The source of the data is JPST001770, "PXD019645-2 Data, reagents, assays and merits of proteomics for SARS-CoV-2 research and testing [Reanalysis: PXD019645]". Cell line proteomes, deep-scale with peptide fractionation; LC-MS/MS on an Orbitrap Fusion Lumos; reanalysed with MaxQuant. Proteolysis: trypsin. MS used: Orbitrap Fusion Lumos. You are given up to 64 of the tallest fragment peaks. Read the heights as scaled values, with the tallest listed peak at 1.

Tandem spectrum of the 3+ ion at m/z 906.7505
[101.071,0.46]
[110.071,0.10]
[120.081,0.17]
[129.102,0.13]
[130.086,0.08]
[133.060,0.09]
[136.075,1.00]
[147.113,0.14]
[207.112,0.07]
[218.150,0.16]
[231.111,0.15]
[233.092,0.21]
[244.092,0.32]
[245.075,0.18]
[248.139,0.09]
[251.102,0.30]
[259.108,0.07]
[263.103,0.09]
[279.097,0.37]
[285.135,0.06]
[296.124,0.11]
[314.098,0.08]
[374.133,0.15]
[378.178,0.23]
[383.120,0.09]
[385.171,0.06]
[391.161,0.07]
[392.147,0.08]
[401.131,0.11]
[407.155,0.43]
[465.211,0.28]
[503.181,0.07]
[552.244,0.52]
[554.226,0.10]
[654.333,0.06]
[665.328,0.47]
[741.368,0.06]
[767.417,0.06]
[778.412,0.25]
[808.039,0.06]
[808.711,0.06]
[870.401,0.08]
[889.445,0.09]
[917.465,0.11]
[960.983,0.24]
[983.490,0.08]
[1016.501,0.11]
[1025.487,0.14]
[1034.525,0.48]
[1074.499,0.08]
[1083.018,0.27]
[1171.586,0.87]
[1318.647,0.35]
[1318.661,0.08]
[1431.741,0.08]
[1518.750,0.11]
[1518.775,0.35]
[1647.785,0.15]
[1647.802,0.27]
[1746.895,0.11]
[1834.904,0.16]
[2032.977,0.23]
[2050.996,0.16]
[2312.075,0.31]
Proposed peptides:
  YDQFDESSVESLFHQQILSSC[Carbamidomethyl]AK (prob. 0.99)
Mods: carbamidomethylation on C21; Elemental formula: C118H176N30O42S; Explained intensity: 79%; Backbone bonds with an ion: 20 of 22; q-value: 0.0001; Measured neutral mass: 2717.230 Da; Residues whose order the peaks leave open: Y1-D2
Interpreted peaks:
147.113  y1
218.150  y2
378.178  y3
465.211  y4
552.244  y5
665.328  y6
778.412  y7
1034.525  y9
1171.586  y10
1318.661  y11
1431.741  y12
1518.775  y13
1647.802  y14
1746.895  y15
917.465  y16(2+)
960.983  y17(2+)
1025.487  y18(2+)
1083.018  y19(2+)
2312.075  y20
279.097  b2
407.155  b3
554.226  b4
129.102  y1-H2O
130.086  y1-NH3
889.445  y8-NH3
1016.501  y9-H2O
2032.977  y18-NH3
1074.499  y19-NH3(2+)
251.102  a2
244.092  internal DQ
245.075  internal DE
263.103  internal FD
285.135  internal FH
374.133  internal FDE-H2O
391.161  internal DQF
392.147  internal FDE
101.071  immonium Q
110.071  immonium H
120.081  immonium F
136.075  immonium Y